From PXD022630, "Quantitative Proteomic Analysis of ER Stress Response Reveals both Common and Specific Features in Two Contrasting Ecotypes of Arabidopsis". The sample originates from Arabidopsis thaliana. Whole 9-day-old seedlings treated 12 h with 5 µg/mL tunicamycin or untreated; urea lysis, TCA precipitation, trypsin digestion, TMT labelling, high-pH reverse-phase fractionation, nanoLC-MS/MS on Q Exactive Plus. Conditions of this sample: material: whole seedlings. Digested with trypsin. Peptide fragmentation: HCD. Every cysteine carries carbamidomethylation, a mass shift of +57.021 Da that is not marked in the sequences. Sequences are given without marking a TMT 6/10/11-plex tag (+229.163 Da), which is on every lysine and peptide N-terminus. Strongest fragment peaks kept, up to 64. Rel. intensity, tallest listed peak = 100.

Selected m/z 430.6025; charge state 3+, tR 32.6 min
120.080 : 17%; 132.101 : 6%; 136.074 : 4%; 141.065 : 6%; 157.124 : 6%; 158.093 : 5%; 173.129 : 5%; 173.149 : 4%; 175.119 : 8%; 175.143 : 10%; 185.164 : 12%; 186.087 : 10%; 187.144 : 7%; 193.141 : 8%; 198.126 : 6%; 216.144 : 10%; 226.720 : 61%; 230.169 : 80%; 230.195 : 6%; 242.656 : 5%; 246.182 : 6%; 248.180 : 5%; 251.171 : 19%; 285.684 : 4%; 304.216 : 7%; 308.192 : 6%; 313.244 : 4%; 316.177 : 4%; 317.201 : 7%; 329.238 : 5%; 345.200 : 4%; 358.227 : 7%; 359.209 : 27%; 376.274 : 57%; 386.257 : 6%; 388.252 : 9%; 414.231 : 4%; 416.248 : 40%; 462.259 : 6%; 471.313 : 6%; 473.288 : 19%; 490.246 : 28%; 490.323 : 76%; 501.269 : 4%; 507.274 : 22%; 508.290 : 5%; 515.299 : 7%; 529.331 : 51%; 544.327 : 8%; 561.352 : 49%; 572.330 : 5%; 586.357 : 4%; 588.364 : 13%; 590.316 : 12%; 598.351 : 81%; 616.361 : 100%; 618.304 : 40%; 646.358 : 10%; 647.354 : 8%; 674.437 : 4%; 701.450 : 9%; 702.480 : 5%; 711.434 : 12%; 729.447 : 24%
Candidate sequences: {"WLSLANK": "near certain"}
PTMs: only the fixed ones | Molecular formula: C55[13C]8H102N12[15N]2O14 | Intensity explained: 52% | Backbone bonds with an ion: 5 of 6 | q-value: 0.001 | Neutral mass: 1288.786 Da | Order not fixed by the main ion series: A5-N6
Peak annotations: 616.361: b3, 598.351: b3-H2O, 230.169: intact tag, 376.274: y1, 529.331: b2, 561.352: y3, 416.248: b1, 729.447: b4, 473.288: y2-NH3, 588.364: a3, 711.434: b4-H2O, 186.087: AN internal, 701.450: a4, 388.252: a1, 544.327: y3-NH3, 158.093: AN-CO internal, 674.437: y4